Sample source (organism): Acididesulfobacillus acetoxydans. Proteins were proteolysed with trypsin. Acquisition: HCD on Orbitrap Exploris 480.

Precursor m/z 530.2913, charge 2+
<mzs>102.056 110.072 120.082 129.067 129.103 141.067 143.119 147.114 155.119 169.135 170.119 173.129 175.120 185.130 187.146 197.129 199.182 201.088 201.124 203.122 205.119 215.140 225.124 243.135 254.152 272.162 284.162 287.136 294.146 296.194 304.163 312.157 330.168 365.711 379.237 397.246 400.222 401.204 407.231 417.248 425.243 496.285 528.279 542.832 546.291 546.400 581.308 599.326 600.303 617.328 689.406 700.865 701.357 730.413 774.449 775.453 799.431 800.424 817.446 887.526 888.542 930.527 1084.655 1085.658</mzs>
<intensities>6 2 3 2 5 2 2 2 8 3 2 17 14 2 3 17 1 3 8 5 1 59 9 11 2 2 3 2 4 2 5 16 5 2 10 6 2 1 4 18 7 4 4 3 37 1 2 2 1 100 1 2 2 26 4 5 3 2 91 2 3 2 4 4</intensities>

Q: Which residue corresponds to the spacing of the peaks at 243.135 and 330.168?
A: It works out to 87.033, which fits serine (S) (residue mass 87.032).

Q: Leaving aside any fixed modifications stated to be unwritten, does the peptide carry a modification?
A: No, none to report.

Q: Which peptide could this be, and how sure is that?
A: ELSLAELER
How sure: 99%
Close rivals: nothing close

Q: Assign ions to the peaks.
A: 175.120 y1, 304.163 y2, 417.248 y3, 546.291 y4, 617.328 y5, 730.413 y6, 365.711 y6(2+), 817.446 y7, 930.527 y8, 243.135 b2, 330.168 b3, 287.136 y2-17, 400.222 y3-17, 528.279 y4-18, 600.303 y5-17, 799.431 y7-18, 800.424 y7-17, 225.124 b2-18, 312.157 b3-18, 425.243 b4-18, 496.285 b5-18, 102.056 a1, 215.140 a2, 173.129 LS-28 internal, 185.130 LA internal, 201.088 AE internal, 201.124 LS internal, 254.152 SLA-18 internal, 272.162 SLA internal, 401.204 SLAE internal